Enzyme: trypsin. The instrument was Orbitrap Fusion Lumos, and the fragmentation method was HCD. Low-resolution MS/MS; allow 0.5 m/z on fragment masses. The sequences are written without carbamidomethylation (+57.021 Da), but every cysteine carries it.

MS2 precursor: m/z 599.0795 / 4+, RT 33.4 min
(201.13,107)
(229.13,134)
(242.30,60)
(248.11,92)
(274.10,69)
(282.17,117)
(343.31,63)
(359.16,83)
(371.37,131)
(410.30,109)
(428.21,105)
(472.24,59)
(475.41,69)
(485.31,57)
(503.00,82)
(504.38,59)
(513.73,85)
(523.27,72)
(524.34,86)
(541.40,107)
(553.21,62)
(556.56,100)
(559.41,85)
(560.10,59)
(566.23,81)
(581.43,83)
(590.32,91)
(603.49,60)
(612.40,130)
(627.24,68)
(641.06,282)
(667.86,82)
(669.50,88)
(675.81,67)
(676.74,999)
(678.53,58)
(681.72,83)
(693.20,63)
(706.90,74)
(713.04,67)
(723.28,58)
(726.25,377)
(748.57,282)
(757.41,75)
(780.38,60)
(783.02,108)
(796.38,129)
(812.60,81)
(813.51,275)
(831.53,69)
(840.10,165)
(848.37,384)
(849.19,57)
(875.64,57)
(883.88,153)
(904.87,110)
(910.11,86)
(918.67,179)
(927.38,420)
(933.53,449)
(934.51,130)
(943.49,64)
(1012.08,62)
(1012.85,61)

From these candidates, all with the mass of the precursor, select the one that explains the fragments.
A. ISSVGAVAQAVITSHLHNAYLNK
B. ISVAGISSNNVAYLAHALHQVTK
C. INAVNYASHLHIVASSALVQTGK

B, which is ISVAGISSNNVAYLAHALHQVTK.

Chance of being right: 0.99
Ions assigned: 248.11 y2, 475.41 y4, 612.40 y5, 796.38 y7, 933.53 y8, 503.00 y9++, 559.41 y10++, 641.06 y11++, 676.74 y12++, 726.25 y13++, 783.02 y14++, 840.10 y15++, 883.88 y16++, 927.38 y17++, 1012.08 y19++, 201.13 b2, 371.37 b4, 428.21 b5, 541.40 b6, 943.49 b10, 282.17 b3-H2O, 410.30 b5-H2O, 523.27 b6-H2O, 934.51 y8 13C